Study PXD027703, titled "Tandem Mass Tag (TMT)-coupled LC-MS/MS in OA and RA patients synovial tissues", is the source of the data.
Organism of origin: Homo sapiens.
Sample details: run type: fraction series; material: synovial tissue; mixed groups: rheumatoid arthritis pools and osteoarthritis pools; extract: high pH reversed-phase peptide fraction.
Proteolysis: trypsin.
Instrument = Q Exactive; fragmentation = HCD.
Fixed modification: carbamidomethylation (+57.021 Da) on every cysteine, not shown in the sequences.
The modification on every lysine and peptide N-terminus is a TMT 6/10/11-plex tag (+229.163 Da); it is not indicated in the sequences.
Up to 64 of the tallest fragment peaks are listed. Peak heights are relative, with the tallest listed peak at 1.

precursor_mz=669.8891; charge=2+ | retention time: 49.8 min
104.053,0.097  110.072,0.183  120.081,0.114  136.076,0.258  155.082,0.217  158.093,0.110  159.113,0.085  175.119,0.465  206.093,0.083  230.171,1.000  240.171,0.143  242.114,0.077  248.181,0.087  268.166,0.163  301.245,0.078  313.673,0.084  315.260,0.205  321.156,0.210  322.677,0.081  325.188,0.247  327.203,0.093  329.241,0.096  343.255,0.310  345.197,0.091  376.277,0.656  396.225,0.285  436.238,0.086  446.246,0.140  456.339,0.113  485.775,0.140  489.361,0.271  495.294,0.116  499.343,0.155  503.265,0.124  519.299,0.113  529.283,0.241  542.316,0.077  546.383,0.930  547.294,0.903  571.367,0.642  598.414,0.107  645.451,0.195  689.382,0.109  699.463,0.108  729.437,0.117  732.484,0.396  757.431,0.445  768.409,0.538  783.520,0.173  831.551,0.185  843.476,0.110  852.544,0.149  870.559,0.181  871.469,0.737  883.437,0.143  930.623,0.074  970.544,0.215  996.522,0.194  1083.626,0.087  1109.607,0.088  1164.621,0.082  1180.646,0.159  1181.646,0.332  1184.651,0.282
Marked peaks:
| m/z | ion |
|---|---|
| 104.053 | imm. M |
| 136.076 | imm. Y |
| 158.093 | y1-17 |
| 175.119 | y1 |
| 230.171 | intact tag |
| 315.260 | a1 |
| 321.156 | y2-17 |
| 343.255 | b1 |
| 456.339 | b2 |
| 571.367 | b3 |
| 768.409 | y6 |
| 783.520 | b5 |
| 852.544 | b6-18 |
| 870.559 | b6 |
| 883.437 | y7 |
| 996.522 | y8 |
Leading candidate: LIDVISMYR
Estimated confidence: 99%
Close rivals: nothing close
Chemical formula: C58[13C]4H104N13[15N]O16S; Share of listed intensity explained: 32%; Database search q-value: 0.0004; Source protein: Apolipoprotein B-100 (APOB, P04114); Residues: 4262-4270; Organism: Homo sapiens; Neutral mass: 1337.764 Da; Order not shown by the fragments: V4-I5, M7-Y8